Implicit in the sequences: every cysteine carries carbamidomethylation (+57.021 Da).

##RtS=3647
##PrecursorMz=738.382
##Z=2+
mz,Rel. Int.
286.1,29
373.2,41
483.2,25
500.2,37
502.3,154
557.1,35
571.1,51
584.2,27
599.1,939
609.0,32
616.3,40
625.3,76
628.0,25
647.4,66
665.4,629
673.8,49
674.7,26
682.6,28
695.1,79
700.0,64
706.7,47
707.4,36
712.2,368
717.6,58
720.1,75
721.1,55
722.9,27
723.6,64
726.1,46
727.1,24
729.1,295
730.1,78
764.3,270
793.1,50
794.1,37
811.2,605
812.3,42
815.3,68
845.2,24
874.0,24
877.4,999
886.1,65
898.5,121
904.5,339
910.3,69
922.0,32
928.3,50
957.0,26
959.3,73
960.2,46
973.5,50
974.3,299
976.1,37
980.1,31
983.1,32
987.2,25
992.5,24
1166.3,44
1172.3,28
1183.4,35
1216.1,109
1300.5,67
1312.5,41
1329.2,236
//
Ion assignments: {"373.2": "y3", "502.3": "y4", "665.4": "y5", "764.3": "y6", "877.4": "y7", "599.1": "b5", "712.2": "b6", "811.2": "b7", "974.3": "b8", "1312.5": "b11-NH3", "571.1": "a5", "729.1": "parent-H2O++", "812.3": "b7 M+1"}
Assignment: [Gln->pyro-Glu]-QCNNVLVYELLK
Confidence: 99%
Elemental formula: C66H106N16O20S | Cleavages seen: 5 of 11 | Stretches of unproven order: Q1-V5, L10-K12

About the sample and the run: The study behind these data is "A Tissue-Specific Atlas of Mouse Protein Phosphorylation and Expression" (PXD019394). Taxon: Mus musculus. Experimental condition: run type: fraction series; material: testis; extract: phosphopeptides, SCX-IMAC enrichment; fraction: 7. The peptides result from digestion with trypsin. Instrument: LTQ Orbitrap; fragmentation: CID. The fragment scans are low resolution (about ±0.5 m/z).